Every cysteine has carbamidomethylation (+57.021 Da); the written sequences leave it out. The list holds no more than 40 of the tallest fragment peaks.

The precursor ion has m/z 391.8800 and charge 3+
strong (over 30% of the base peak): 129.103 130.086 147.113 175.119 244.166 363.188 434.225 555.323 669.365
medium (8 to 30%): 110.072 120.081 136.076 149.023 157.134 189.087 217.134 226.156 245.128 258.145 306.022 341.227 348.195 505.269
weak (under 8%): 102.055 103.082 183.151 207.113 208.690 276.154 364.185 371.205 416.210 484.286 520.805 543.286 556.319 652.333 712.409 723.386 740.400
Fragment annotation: 102.055 immonium E, 129.103 y1-H2O, 130.086 y1-NH3, 147.113 y1, 157.134 a2, 258.145 y2-H2O, 276.154 y2, 341.227 b3, 363.188 y3, 371.205 internal-RVD, 416.210 y4-H2O, 434.225 y4, 484.286 internal-LRVD, 505.269 y5, 543.286 y10-NH3++, 555.323 b5, 652.333 b6-NH3, 669.365 b6, 712.409 a7, 723.386 b7-NH3, 740.400 b7
Best match: ALRVDNAASEK - 0.99
Molecular formula: C48H84N16O18
Intensity explained: 65%
Bond coverage: 7 of 10
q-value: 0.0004
Observed mass: 1172.618 Da

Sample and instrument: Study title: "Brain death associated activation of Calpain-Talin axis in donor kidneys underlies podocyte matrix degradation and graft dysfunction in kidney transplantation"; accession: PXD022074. Material from Homo sapiens was analysed. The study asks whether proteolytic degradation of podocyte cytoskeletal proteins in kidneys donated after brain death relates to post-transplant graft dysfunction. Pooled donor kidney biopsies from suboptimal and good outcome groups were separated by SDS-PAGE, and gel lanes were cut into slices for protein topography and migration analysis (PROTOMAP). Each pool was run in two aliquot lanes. Experimental condition: run type: fraction series; material: kidney cortex biopsy, pooled; fraction: gel slice 11. Digestion of the proteins employed trypsin. Instrument of acquisition: Q Exactive HF.